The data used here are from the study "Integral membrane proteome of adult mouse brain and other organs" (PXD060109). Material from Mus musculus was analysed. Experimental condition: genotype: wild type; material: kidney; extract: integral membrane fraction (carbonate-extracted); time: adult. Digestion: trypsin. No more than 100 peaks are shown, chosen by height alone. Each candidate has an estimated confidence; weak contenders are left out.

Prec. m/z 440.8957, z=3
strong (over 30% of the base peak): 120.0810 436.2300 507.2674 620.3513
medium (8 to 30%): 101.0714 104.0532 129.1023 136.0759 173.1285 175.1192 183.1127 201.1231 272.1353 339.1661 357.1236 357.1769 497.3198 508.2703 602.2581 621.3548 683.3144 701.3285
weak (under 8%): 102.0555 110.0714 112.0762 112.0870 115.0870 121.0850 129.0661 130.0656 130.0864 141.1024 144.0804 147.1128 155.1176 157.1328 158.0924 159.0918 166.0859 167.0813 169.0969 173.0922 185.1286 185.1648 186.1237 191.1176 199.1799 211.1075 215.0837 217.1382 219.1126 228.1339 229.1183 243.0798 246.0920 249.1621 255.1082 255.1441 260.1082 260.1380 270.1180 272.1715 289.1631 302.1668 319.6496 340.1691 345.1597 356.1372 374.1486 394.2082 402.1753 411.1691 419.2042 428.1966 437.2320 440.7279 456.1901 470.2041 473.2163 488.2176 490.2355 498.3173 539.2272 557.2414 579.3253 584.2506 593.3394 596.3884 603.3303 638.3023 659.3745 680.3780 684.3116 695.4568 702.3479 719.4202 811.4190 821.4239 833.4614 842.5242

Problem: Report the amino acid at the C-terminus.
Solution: Arginine [R].

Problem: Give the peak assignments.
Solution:
175.1192	y_1
289.1631	y_2
436.2300	y_3
507.2674	y_4
620.3513	y_5
719.4202	y_6
833.4614	y_7
229.1183	b_2
357.1769	b_3
488.2176	b_4
602.2581	b_5
701.3285	b_6
158.0924	y_1-NH3
272.1353	y_2-NH3
419.2042	y_3-NH3
490.2355	y_4-NH3
603.3303	y_5-NH3
302.1668	y_5-NH3²⁺
211.1075	b_2-H2O
339.1661	b_3-H2O
470.2041	b_4-H2O
584.2506	b_5-H2O
683.3144	b_6-H2O
102.0555	a_1
201.1231	a_2
157.1328	int LA-CO
185.1286	int LA
191.1176	int AF-CO
219.1126	int AF
228.1339	int VQ
246.0920	int MN
260.1082	int QM
345.1597	int MNV
374.1486	int QMN
473.2163	int VQMN
101.0714	imm. Q
104.0532	imm. M
112.0870	imm. R-NH3
120.0810	imm. F
121.0850	imm. F 13C
340.1691	b_3-H2O 13C
437.2320	y_3 13C
508.2703	y_4 13C
621.3548	y_5 13C
684.3116	b_6-H2O 13C

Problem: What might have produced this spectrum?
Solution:
- EVQMNVLAFNR (99%)

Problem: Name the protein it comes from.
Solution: V-type proton ATPase subunit d 2 (Atp6v0d2, Q80SY3), residues 297 to 307.